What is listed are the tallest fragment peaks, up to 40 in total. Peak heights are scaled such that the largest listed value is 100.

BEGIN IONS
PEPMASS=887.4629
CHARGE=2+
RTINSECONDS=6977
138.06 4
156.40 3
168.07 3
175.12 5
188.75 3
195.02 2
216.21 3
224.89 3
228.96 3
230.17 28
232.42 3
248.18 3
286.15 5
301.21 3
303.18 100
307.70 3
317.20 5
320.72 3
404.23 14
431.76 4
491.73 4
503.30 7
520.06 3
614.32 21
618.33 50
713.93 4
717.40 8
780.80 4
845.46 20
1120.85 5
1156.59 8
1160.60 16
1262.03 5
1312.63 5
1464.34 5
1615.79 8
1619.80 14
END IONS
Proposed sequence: (+229.16)-SSVDVQSVEPVDQR [secure, 99%]
Share of listed intensity explained: 74%; Protein's organism: Homo sapiens; Measured neutral mass: 1772.911 Da; Residues whose order the peaks leave open: S7-E9, P10-D12
Interpreted peaks:
175.12	y1
230.17	whole tag
286.15	y2-NH3
303.18	y2
317.20	b1
404.23	b2
503.30	b3
614.32	y5
618.33	b4
717.40	b5
845.46	b6
1156.59	y10
1160.60	b9

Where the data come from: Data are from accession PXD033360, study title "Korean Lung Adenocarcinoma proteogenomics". The sample was sourced from Homo sapiens. The sample: material: lung tissue; clinical group: never-smoker lung adenocarcinoma without EGFR or ALK alteration; extract: tryptic peptides, high-pH reversed-phase fraction, global proteome; fraction: 10. The digesting enzyme was trypsin. The fragmentation method was HCD, and the measurements were made on Q Exactive.